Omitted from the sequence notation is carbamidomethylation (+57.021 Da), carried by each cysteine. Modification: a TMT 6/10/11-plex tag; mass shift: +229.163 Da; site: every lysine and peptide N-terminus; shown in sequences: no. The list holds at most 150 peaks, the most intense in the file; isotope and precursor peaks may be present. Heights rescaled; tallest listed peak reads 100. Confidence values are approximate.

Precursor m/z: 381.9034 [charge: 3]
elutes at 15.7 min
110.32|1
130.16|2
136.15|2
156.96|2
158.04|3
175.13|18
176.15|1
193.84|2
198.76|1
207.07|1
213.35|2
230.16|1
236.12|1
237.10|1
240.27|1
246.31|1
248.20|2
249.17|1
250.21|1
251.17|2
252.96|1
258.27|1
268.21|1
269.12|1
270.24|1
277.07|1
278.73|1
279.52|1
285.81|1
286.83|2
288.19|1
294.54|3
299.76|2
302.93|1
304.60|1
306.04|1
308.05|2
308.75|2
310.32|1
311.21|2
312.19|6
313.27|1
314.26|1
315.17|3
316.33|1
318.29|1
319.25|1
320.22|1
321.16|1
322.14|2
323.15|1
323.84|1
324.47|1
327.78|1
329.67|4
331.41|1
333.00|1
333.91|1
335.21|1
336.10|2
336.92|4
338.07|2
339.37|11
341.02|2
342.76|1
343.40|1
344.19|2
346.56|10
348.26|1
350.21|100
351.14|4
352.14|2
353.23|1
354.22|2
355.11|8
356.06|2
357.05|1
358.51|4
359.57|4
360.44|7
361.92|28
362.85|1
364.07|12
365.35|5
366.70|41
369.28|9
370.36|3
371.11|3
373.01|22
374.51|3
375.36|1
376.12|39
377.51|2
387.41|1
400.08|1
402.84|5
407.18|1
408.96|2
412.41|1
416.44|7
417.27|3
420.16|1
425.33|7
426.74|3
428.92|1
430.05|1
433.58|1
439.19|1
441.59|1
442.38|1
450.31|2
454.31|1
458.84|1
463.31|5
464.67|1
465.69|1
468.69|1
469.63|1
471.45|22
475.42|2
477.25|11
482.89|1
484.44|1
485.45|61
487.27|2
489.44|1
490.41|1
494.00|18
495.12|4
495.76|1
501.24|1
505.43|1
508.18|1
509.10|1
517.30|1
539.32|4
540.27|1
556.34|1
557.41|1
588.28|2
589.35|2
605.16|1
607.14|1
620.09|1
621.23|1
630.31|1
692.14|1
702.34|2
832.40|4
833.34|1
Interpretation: RLGYIHR
Posterior probability: 0.99
Modifications: only the fixed ones
Chemical formula: C49[13C]4H87N16[15N]O11
Calculated monoisotopic mass: 1142.6876 Da
Intensity explained: 27%
Cleavages seen: 4 of 6
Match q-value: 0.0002
Organism: Homo sapiens
Precursor neutral mass: 1142.688 Da
Order not shown by the fragments: R1-G3
Annotation: [(136.15, "immonium Y"), (175.13, "y1"), (312.19, "y2"), (360.44, "b4(2+)"), (376.12, "parent-H2O(3+)"), (425.33, "y3"), (471.45, "a2"), (485.45, "b6(2+)"), (539.32, "b3-NH3"), (540.27, "b3-NH3 isotope"), (588.28, "y4"), (832.40, "b5"), (833.34, "b5 isotope")]

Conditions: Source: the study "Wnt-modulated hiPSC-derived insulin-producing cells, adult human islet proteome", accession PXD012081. Organism: Homo sapiens. Conditions of this sample: run type: fraction series; material: hiPSC-derived pancreatic endocrine cells and adult pancreatic islets (mixed in TMT pool); extract: basic pH reversed-phase peptide fraction. Enzymatic digestion was performed using trypsin. The peptide ions were fragmented by CID; the mass spectrometer was Orbitrap Fusion. Fragments were measured at unit resolution, so match them within 0.5 m/z.